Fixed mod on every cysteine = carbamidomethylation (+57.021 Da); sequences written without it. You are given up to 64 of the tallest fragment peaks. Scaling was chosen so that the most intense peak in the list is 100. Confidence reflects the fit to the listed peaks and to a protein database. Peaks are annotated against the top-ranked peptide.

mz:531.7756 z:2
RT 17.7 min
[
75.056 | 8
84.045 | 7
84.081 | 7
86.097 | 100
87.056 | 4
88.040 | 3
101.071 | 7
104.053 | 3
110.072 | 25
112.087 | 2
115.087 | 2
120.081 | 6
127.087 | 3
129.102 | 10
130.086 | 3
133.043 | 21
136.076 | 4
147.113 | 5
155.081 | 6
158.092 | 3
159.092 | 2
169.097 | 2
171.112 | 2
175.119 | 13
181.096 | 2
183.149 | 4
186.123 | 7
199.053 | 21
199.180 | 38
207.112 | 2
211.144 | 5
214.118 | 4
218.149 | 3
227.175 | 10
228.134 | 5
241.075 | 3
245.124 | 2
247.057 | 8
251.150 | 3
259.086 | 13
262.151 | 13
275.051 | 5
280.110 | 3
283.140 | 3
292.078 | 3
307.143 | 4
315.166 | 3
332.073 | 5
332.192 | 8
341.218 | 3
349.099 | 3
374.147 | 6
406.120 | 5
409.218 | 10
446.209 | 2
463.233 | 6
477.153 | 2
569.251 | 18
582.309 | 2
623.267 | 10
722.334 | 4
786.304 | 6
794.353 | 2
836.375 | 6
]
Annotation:
147.113,y1
218.149,y2
332.192,y3
463.233,y4
623.267,y5
722.334,y6
836.375,y7
227.175,b2
341.218,b3
129.102,y1-H2O
130.086,y1-NH3
315.166,y3-NH3
446.209,y4-NH3
582.309,b5-H2O
199.180,a2
186.123,int(NV-CO)
214.118,int(NV)
228.134,int(LN)
292.078,int(CM)
374.147,int(NVC)
406.120,int(CMN)
84.081,imm K-NH3
86.097,imm L/I
87.056,imm N
104.053,imm M
133.043,imm C(cam)
Peptide call: LLNVCMNAK - firm
Error: +0.4 ppm | Share of listed intensity explained: 55% | Observed mass: 1061.537 Da | Specificity: one end was not made by the enzyme

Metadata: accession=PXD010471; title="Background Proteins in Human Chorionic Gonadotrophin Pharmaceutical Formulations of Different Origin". Species of origin: Homo sapiens. Digestion enzyme: trypsin. Recorded with HCD fragmentation (instrument: Q Exactive).